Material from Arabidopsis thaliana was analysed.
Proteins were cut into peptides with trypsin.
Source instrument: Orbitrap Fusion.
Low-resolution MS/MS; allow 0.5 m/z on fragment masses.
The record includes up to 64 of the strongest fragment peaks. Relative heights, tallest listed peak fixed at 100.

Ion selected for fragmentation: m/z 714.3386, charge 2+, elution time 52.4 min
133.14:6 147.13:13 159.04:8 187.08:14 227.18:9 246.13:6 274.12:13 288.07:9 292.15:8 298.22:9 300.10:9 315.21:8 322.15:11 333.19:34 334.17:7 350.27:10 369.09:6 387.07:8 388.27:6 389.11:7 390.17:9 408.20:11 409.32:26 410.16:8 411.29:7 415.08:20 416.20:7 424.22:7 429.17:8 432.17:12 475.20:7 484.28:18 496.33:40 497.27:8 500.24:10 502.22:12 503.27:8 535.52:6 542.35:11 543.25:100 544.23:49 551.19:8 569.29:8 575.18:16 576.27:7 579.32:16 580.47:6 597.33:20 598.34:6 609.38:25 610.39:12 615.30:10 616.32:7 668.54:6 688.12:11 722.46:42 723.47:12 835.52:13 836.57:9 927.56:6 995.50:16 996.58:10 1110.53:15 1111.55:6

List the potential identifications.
{"EGMDC[Carbamidomethyl]ILLYWK": 0.99}

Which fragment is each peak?
147.13: y1
187.08: b2
300.10: b3-H2O
315.21: y2-H2O
333.19: y2
415.08: b4-H2O
416.20: b4-H2O isotope
496.33: y3
497.27: y3 isotope
575.18: b5-H2O
576.27: b5-H2O isotope
609.38: y4
610.39: y4 isotope
722.46: y5
723.47: y5 isotope
835.52: y6
995.50: y7
996.58: y7 isotope
1110.53: y8
1111.55: y8 isotope